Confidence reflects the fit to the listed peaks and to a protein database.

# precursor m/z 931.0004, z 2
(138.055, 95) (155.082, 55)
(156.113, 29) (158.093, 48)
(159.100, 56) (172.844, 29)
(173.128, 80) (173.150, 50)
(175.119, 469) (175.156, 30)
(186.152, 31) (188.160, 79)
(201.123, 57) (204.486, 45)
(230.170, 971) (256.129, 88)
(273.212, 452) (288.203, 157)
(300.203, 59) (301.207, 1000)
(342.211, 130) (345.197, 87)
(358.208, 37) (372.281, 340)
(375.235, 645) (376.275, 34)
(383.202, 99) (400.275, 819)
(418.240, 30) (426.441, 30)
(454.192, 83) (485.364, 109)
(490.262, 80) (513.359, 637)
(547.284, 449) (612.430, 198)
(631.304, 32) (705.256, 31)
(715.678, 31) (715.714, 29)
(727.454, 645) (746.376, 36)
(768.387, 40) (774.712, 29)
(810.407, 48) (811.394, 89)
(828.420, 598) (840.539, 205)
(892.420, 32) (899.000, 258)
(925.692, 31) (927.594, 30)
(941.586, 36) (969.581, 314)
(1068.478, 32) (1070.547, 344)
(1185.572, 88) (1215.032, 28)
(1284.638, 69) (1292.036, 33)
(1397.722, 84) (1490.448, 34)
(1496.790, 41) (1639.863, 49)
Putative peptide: (+229.16)-AVLVDLEPGTM(+15.99)DSIR (prob. 65%); (+229.16)-AVLVDLEP(+15.99)GTMDSIR (prob. 35%)
Positional isomers that this scan does not fully resolve.
Measured neutral mass: 1859.986 Da
Peak labels, taking the likeliest candidate: 155.08 [int. PG], 158.09 [y1-NH3], 173.13 [int. SI-CO], 175.12 [y1], 201.12 [int. SI], 230.17 [tag ion], 256.13 [int. PGT], 273.21 [a1], 288.20 [y2], 301.21 [b1], 358.21 [y3-NH3], 372.28 [a2], 375.24 [y3], 400.28 [b2], 485.36 [a3], 490.26 [y4], 513.36 [b3], 612.43 [b4], 727.45 [b5], 828.42 [y8-CH4SO], 840.54 [b6], 892.42 [y8], 899.00 [precursor-CH4SO++], 941.59 [a7], 969.58 [b7], 1070.55 [y10-CH4SO], 1185.57 [y11-CH4SO], 1284.64 [y12-CH4SO], 1397.72 [y13-CH4SO], 1496.79 [y14-CH4SO]

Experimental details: Seasonal, sex-specific whole-body proteome dynamics of the winter-reproducing Lake Baikal amphipod Eulimnogammarus verrucosus were studied in field-collected adults sampled in September, November, December, January and June. Animals were multiplexed with TMT 10-plex labelling. Digestion was done with trypsin. For these measurements the instrument was Q Exactive HF. These are deconvoluted peaks, so an ion of higher charge, the precursor included, can appear at its 1+ m/z.